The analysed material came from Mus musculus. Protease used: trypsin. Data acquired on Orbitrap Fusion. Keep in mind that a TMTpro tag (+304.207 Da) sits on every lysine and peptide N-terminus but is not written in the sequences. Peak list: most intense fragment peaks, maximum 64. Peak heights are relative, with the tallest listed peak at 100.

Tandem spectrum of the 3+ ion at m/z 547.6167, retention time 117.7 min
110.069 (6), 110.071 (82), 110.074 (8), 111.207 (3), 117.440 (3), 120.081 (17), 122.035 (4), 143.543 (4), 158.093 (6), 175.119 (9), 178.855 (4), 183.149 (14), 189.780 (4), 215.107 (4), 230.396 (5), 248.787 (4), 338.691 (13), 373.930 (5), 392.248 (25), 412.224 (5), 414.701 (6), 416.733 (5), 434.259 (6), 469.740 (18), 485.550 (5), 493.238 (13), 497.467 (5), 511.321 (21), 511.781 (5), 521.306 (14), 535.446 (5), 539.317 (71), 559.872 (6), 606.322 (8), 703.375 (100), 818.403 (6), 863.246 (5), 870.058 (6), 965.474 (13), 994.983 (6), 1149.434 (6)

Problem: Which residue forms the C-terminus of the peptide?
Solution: R = arginine.

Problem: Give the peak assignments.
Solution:
175.119 y1
493.238 y5
606.322 y6
703.375 y7
818.403 y8
965.474 y9
392.248 b1
539.317 b2
338.691 b3++
412.224 b4++
469.740 b5++
158.093 y1-NH3
521.306 b2-H2O
511.321 a2
110.071 imm(H)
120.081 imm(F)

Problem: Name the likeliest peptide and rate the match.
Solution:
1) SFHFDPLSSGSR - 0.99

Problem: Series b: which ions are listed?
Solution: b1, b2, b3, b4 and b5.